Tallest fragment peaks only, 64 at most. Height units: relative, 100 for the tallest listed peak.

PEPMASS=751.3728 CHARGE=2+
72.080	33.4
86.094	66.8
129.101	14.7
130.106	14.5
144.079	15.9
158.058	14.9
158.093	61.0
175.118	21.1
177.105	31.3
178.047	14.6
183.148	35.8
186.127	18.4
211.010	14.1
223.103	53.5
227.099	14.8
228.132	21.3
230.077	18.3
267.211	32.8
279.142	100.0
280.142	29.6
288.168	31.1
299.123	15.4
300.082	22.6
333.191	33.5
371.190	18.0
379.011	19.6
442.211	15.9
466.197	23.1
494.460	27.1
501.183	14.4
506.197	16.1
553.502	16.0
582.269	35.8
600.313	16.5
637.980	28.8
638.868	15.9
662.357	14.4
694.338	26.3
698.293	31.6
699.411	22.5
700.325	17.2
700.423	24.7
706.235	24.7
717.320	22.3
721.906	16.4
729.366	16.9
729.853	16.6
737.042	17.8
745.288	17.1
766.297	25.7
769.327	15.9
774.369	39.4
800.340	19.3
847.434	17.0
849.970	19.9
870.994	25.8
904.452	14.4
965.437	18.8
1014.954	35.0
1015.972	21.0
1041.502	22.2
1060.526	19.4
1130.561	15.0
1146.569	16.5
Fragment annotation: nothing assigned
Candidate: not identified
Neutral mass: 1500.731 Da

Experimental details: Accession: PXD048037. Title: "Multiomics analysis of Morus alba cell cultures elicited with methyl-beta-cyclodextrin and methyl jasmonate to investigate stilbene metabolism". The sample derives from Morus alba. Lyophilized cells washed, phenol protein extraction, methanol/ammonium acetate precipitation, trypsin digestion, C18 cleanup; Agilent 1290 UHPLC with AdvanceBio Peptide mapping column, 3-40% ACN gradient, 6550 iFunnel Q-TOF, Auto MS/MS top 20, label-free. The sample: material: suspension culture cells; extract: total protein, phenol extraction, tryptic digest. Digestion enzyme: trypsin. Instrument: 6550 iFunnel Q-TOF LC/MS; fragmentation: CID.